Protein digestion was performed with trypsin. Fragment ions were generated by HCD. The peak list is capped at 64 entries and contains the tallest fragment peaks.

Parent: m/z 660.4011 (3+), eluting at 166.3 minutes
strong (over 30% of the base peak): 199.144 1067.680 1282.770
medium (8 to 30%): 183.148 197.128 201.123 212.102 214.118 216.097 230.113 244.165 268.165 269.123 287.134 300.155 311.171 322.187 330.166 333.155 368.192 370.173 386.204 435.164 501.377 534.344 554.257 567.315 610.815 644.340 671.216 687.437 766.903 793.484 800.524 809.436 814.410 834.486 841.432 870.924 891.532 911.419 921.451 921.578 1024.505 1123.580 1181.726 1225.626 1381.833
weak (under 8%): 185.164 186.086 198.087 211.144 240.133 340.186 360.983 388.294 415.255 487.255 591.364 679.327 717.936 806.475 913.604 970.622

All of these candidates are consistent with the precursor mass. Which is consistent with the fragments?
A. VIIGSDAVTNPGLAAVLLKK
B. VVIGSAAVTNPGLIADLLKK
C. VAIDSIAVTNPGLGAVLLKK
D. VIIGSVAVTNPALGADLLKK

B
Matched fragment ions of the b and y series: 2 for A, 14 for B, 2 for C and 3 for D.

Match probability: 99%
Marked peaks:
internal TN-H2O: 198.087
b(2): 199.144
internal VT: 201.123
internal NP: 212.102
internal TN: 216.097
internal SAA: 230.113
internal PGL: 268.165
internal NPG: 269.123
internal GSAA: 287.134
internal IAD: 300.155
internal TNPG: 370.173
internal AVTN: 386.204
y(3): 388.294
y(4): 501.377
y(10)^2+: 534.344
internal PGLIAD: 567.315
y(11)^2+: 591.364
y(6): 687.437
y(14)-H2O^2+: 717.936
y(7): 800.524
y(17)^2+: 834.486
y(8): 913.604
y(9): 970.622
y(10): 1067.680
y(11): 1181.726
y(12): 1282.770
y(13): 1381.833